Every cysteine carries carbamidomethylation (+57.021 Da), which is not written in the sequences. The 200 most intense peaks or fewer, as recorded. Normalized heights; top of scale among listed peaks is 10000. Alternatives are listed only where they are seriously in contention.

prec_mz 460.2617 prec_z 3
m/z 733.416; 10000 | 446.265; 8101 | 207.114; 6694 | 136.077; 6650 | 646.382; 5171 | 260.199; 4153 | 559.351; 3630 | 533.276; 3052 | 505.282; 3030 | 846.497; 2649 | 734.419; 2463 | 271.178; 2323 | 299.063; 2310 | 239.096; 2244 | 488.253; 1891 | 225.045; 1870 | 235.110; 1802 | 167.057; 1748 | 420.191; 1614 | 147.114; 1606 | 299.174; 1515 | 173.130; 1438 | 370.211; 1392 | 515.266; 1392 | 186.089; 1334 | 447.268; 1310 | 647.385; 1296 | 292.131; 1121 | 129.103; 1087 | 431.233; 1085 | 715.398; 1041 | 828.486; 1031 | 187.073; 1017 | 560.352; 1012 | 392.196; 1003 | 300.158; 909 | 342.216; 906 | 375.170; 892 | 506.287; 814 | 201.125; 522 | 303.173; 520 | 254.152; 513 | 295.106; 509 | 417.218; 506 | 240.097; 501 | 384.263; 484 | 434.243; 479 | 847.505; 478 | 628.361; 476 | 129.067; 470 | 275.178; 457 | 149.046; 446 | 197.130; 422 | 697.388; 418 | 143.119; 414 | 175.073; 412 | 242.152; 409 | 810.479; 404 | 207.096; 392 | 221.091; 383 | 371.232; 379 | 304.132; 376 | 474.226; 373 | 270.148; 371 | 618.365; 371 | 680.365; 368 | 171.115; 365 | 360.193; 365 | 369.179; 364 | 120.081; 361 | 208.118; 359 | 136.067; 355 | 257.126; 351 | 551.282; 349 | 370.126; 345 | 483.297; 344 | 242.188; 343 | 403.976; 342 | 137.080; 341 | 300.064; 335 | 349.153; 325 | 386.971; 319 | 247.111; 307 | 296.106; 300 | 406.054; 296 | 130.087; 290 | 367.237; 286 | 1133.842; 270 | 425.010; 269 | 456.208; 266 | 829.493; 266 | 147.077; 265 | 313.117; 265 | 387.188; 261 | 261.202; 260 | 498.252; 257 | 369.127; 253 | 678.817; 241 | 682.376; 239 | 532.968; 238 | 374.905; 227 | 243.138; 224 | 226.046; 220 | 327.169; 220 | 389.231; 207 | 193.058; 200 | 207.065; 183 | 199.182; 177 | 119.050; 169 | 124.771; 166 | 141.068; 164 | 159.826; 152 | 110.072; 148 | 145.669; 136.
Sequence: AYGAGLLSSIGELK
Match confidence: 99%
Could also be: -
Modified residues: none; Chemical formula: C62H103N15O20; Calculated monoisotopic mass: 1377.7504 Da; Error: +9.3 ppm; Share of listed intensity explained: 71%; Backbone bonds with an ion: 10 of 13; Protein match: Tryptophan 5-hydroxylase 2 (TPH2, Q8IWU9); Organism: Homo sapiens
Fragment annotation: 129.067 int(GA); 129.103 y1-18; 130.087 y1-17; 136.077 Y immonium; 137.080 Y immonium M+1; 143.119 int(GL-28); 147.077 int(SS-28); 147.114 y1; 171.115 int(GL); 173.130 int(LS-28); 175.073 int(SS); 186.089 int(GAG); 187.073 int(GE); 201.125 int(LS); 207.114 a2; 208.118 a2 M+1; 235.110 b2; 242.152 int(AGL); 242.188 y2-18; 243.138 int(EL); 260.199 y2; 261.202 y2 M+1; 292.131 b3; 299.174 int(GAGL); 300.158 int(IGE); 349.153 int(YGAG); 371.232 y3-18; 387.188 int(SIGE); 392.196 a5; 420.191 b5; 446.265 y4; 447.268 y4 M+1; 505.282 a6; 506.287 a6 M+1; 515.266 b6-18; 533.276 b6; 559.351 y5; 560.352 y5 M+1; 646.382 y6; 647.385 y6 M+1; 715.398 y7-18; 733.416 y7; 734.419 y7 M+1; 828.486 y8-18; 829.493 y8-18 M+1; 846.497 y8; 847.505 y8 M+1

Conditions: Origin (species): Homo sapiens. Proteins were proteolysed with trypsin. Fragmentation = HCD.